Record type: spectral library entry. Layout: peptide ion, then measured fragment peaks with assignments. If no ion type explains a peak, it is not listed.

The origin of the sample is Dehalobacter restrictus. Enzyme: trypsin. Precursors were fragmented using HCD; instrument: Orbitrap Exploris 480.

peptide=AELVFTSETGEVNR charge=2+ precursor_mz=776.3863
<peaks>
120.081 698 (F immonium)
173.092 1056 (a_2)
175.119 547 (y_1)
185.165 1116 (LV-CO internal)
201.087 6157 (b_2)
213.160 606 (LV internal)
219.150 325 (VF-CO internal)
221.128 218 (FT-CO internal)
243.135 280 (EL internal)
247.145 318 (VF internal)
249.124 297 (FT internal)
286.176 395 (a_3)
289.162 476 (y_2)
314.171 6802 (b_3)
342.202 260 (ELV internal)
385.245 835 (a_4)
388.230 768 (y_3)
413.239 1107 (b_4)
517.271 302 (y_4)
561.264 235 (y_10-H2O++)
574.294 1292 (y_5)
675.341 2120 (y_6)
804.385 1370 (y_7)
873.407 228 (y_8-H2O)
891.416 3958 (y_8)
974.454 322 (y_9-H2O)
992.464 6035 (y_9)
1121.523 928 (y_10-H2O)
1139.532 10000 (y_10)
1220.598 213 (y_11-H2O)
1238.601 2091 (y_11)
1351.681 439 (y_12)
</peaks>
Confidence in the match: confident, 99%

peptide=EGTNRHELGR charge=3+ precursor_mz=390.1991
<peaks>
110.071 4512 (H immonium)
112.087 1411 (R-NH3 immonium)
158.093 975 (y_1-NH3)
169.061 1663 (b_2-H2O)
175.119 3013 (y_1)
215.114 1240 (y_2-NH3)
232.141 3989 (y_2)
306.167 2069 (y_5++)
328.177 900 (y_8+++)
339.159 1947 (b_6-H2O++)
345.224 7622 (y_3)
347.184 1073 (y_9+++)
384.194 10000 (precursor-H2O+++)
384.217 1163 (y_6++)
403.681 1487 (b_7-H2O++)
432.726 1222 (y_7-NH3++)
441.239 3650 (y_7++)
456.257 1824 (y_4-H2O)
474.267 7266 (y_4)
483.250 859 (y_8-NH3++)
491.762 3237 (y_8++)
511.764 1144 (y_9-NH3++)
520.273 7153 (y_9++)
540.252 2795 (b_5-H2O)
611.326 2046 (y_5)
677.310 1638 (b_6-H2O)
</peaks>
Confidence in the match: confident, 99%

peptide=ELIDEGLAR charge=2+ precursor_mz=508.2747
<peaks>
175.119 1323 (y_1)
215.139 6621 (a_2)
225.124 938 (b_2-H2O)
229.118 947 (ID internal)
243.134 2316 (b_2)
246.157 773 (y_2)
302.098 770 (DEG internal)
416.262 3623 (y_4)
527.293 640 (y_5-H2O)
545.304 5112 (y_5)
642.320 503 (y_6-H2O)
660.331 10000 (y_6)
773.414 5122 (y_7)
</peaks>
Confidence in the match: confident, 99%

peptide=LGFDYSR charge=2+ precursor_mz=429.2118
<peaks>
120.081 6152 (F immonium)
136.076 642 (Y immonium)
143.118 1421 (a_2)
171.113 1328 (b_2)
175.119 1393 (y_1)
245.125 586 (y_2-NH3)
251.103 392 (YS internal)
262.152 471 (y_2)
263.103 407 (FD internal)
320.124 734 (GFD internal)
408.186 511 (y_3-NH3)
425.214 4705 (y_3)
540.241 4167 (y_4)
687.309 3181 (y_5)
727.305 379 (y_6-NH3)
744.330 10000 (y_6)
</peaks>
Confidence in the match: confident, 99%